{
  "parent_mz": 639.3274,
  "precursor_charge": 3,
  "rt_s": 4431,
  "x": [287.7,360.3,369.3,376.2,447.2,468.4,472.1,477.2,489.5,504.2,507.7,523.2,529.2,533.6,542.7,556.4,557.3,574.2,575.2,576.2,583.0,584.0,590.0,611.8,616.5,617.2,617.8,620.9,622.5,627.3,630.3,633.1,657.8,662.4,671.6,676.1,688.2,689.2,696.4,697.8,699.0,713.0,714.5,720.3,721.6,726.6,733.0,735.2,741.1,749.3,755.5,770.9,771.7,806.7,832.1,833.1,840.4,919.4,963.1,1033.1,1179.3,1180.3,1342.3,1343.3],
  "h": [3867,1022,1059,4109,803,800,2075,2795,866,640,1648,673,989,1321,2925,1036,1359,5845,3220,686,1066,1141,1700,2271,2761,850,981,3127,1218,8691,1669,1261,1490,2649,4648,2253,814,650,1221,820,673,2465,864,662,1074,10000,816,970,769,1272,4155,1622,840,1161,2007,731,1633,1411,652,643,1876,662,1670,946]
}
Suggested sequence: AFDLGATGVMTDYPTK[TMT6plex] [almost certain, 99%]
Mods: a TMT 6/10/11-plex tag on K16 | Monoisotopic mass: 1914.9600 Da | Matched intensity: 42% | Source protein: Lysophospholipase D GDPD1 (Gdpd1, Q9CRY7) | Precursor neutral mass: 1914.960 Da | Order not fixed by the main ion series: A1-L4, A6-T7, T11-D12
Annotation:
| m/z | ion |
|---|---|
| 287.7 | y3 2+ |
| 369.3 | y4 2+ |
| 376.2 | y1 |
| 447.2 | b4 |
| 477.2 | y2 |
| 504.2 | b5 |
| 542.7 | y7 2+ |
| 574.2 | y3 |
| 590.0 | b12 2+ |
| 611.8 | y9-H2O 2+ |
| 620.9 | y9 2+ |
| 671.6 | b13 2+ or y10 2+ |
| 676.1 | b7 |
| 733.0 | b8 |
| 735.2 | y12 2+ |
| 770.9 | b15 2+ |
| 832.1 | b9 |
| 833.1 | b9 13C |
| 840.4 | y14-H2O 2+ |
| 963.1 | b10 |
| 1179.3 | b12 |
| 1180.3 | b12 13C |
| 1342.3 | b13 |
| 1343.3 | b13 13C |

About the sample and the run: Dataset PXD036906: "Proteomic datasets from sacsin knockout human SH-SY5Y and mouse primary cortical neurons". Sample: Mus musculus. The digest was prepared with trypsin. How were the ions fragmented? By CID. Expect fragment mass errors of up to 0.5 m/z.